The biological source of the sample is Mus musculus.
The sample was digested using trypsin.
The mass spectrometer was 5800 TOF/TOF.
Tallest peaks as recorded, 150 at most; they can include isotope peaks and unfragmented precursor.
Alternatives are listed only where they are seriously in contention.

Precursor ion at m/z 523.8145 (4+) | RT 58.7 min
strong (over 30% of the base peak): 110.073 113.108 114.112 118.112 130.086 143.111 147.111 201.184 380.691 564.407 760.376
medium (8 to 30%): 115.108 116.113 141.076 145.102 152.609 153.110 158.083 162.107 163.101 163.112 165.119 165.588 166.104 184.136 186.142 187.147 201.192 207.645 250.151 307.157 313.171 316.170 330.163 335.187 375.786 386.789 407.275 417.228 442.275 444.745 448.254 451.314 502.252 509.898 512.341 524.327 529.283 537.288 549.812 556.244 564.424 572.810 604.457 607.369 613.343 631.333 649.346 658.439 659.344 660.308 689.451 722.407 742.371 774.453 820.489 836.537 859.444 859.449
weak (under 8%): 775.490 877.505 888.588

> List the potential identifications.
[iTRAQ8plex]-HGC[Carbamidomethyl]TVLTALGTILK[iTRAQ8plex] [almost certain]

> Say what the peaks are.
451.31 -> y1; 564.41 -> y2; 442.28 -> b1; 250.15 -> b2++; 330.16 -> b3++; 760.38 -> b4; 380.69 -> b4++; 859.44 -> b5; 537.29 -> b7++; 572.81 -> b8++; 658.44 -> y10-NH3++; 742.37 -> b4-H2O; 631.33 -> a3; 110.07 -> immonium H; 113.11 -> reporter ion; 114.11 -> reporter ion; 115.11 -> reporter ion; 116.11 -> reporter ion; 118.11 -> reporter ion

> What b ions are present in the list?
b1, b2, b3, b4, b5, b7 and b8.

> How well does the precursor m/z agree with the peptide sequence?
The calculated m/z comes out at 523.8157, for an error of -2.2 ppm.

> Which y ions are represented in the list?
y1 and y2.

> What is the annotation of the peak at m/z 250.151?
At m/z 250.151: b2++, corresponding to the first 2 residues (HG), charge 2+.